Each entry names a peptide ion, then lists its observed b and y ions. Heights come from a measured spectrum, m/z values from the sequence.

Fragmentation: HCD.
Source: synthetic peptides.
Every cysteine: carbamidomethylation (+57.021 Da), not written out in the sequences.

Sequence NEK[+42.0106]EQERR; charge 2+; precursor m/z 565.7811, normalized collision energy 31
-----
175.119: 52 y1
244.093: 12 b2
294.664: 12 y4 2+
331.220: 60 y2
359.186: 2 y5 2+
414.198: 32 b3
444.238: 100 y6 2+
508.760: 16 y7 2+
543.241: 18 b4
588.321: 14 y4
671.299: 6 b5
717.364: 8 y5
800.342: 13 b6
887.469: 4 y6
956.443: 30 b7
-----

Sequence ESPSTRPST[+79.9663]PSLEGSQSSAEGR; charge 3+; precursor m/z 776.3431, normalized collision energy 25
-----
175.119: 8 y1
217.082: 18 b2
232.140: 16 y2
367.675: 8 y7 2+
432.220: 12 y4
439.702: 20 y9 2+
504.223: 12 y10 2+
519.252: 24 y5
560.765: 16 y11 2+
606.284: 71 y6
652.807: 47 y13 2+
658.315: 24 b6
660.795: 12 b12 2+
725.317: 24 b13 2+
734.343: 29 y7
743.315: 8 y14 2+
821.375: 31 y8
835.357: 31 y16 2+
861.373: 12 b16 2+
878.396: 100 y9
963.931: 10 y18 2+
1007.439: 96 y10
1055.974: 82 y20 2+
1120.523: 18 y11
-----

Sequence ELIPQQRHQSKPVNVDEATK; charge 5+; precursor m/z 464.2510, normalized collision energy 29
-----
147.113: 43 y1
243.134: 10 b2
248.160: 37 y2
319.198: 43 y3
396.547: 17 y11 3+
438.227: 3 y8 2+
448.240: 50 y4
449.249: 10 b11 3+
484.920: 3 y13 3+
486.753: 57 y9 2+
536.953: 7 y14 3+
563.267: 100 y5
579.639: 40 y15 3+
594.317: 40 y11 2+
622.326: 57 y16 3+
654.677: 73 y17 3+
658.346: 3 y12 2+
662.336: 37 y6
726.876: 7 y13 2+
776.378: 37 y7
875.447: 7 y8
972.500: 23 y9
-----

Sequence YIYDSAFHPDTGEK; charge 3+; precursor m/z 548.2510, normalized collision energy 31
-----
147.113: 14 y1
276.155: 2 y2
277.155: 20 b2
323.656: 1 y6 2+
333.177: 3 y3
392.185: 6 y7 2+
434.225: 22 y4
465.719: 6 y8 2+
501.238: 6 y9 2+
544.754: 36 y10 2+
549.251: 4 y5
602.267: 28 y11 2+
646.304: 67 y6
683.799: 100 y12 2+
684.299: 72 b12 2+
740.341: 8 y13 2+
783.363: 29 y7
930.432: 15 y8
1001.469: 6 y9
1088.501: 8 y10
1203.528: 7 y11
-----

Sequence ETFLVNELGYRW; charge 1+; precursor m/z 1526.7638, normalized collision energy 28
-----
491.250: 31 b4
590.318: 24 b5
694.367: 100 y5
823.410: 24 y6
833.404: 38 b7
1149.605: 17 y9
1322.674: 81 b11
1397.721: 69 y11
-----

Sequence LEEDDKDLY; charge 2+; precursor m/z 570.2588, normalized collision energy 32
-----
182.081: 95 y1
243.134: 100 b2
295.165: 6 y2
372.177: 6 b3
423.180: 5 b7 2+
487.203: 3 b4
538.287: 23 y4
602.230: 5 b5
653.314: 26 y5
730.325: 6 b6
768.341: 21 y6
845.352: 69 b7
897.384: 54 y7
958.436: 16 b8
1026.426: 31 y8
-----

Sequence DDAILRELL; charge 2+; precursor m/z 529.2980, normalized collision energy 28
-----
132.102: 27 y1
231.061: 55 b2
245.186: 17 y2
302.098: 68 b3
342.687: 1 b6 2+
378.753: 2 y6 2+
407.209: 11 b7 2+
414.271: 1 y7 2+
415.182: 15 b4
463.751: 3 b8 2+
528.266: 2 b5
530.330: 25 y4
643.414: 100 y5
684.367: 6 b6
756.498: 40 y6
813.410: 37 b7
827.535: 33 y7
926.494: 20 b8
942.562: 2 y8
-----

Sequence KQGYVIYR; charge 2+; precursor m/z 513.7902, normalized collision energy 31
-----
175.119: 8 y1
257.161: 5 b2
338.182: 7 y2
451.266: 9 y3
550.335: 11 y4
576.314: 2 b5
689.398: 2 b6
713.398: 9 y5
770.420: 100 y6
898.478: 81 y7
-----

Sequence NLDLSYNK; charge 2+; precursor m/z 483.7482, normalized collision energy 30
-----
147.113: 15 y1
228.134: 36 b2
261.156: 30 y2
343.161: 11 b3
424.219: 22 y3
511.251: 34 y4
624.335: 33 y5
739.362: 100 y6
852.446: 8 y7
-----

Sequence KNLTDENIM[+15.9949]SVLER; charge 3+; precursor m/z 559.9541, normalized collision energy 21
-----
175.119: 8 y1
243.145: 1 b2
258.661: 2 y4 2+
302.177: 4 y5 2+
304.162: 12 y2
351.177: 1 b6 2+
356.229: 6 b3
375.694: 35 y6 2+
408.198: 17 b7 2+
417.246: 50 y3
432.236: 38 y7 2+
457.277: 6 b4
464.740: 28 b8 2+
489.258: 6 y8 2+
516.314: 22 y4
538.258: 35 b9 2+
553.779: 2 y9 2+
572.304: 7 b5
581.774: 10 b10 2+
603.346: 100 y5
611.293: 3 y10 2+
631.308: 4 b11 2+
661.816: 4 y11 2+
687.850: 2 b12 2+
701.346: 12 b6
718.359: 2 y12 2+
750.381: 97 y6
752.372: 6 b13 2+
775.380: 1 y13 2+
815.389: 82 b7
863.466: 6 y7
928.473: 28 b8
1075.509: 3 b9
1162.541: 1 b10
-----

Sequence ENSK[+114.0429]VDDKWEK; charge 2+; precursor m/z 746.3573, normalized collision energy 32
-----
147.113: 39 y1
244.093: 17 b2
276.155: 27 y2
331.125: 4 b3
462.235: 44 y3
573.263: 5 b4
581.299: 18 y8 2+
590.330: 47 y4
624.815: 65 y9 2+
672.331: 7 b5
681.836: 23 y10 2+
705.357: 37 y5
820.384: 87 y6
902.385: 6 b7
919.452: 100 y7
1030.480: 5 b8
1161.590: 16 y8
1216.559: 12 b9
1248.622: 27 y9
1345.602: 15 b10
-----

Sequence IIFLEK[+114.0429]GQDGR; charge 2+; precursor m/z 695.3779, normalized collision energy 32
-----
175.119: 25 y1
227.175: 55 b2
232.140: 32 y2
347.167: 18 y3
374.244: 28 b3
475.226: 8 y4
508.760: 10 y8 2+
532.247: 26 y5
582.294: 47 y9 2+
638.836: 17 y10 2+
774.385: 42 y6
903.428: 65 y7
1016.512: 41 y8
1163.580: 100 y9
-----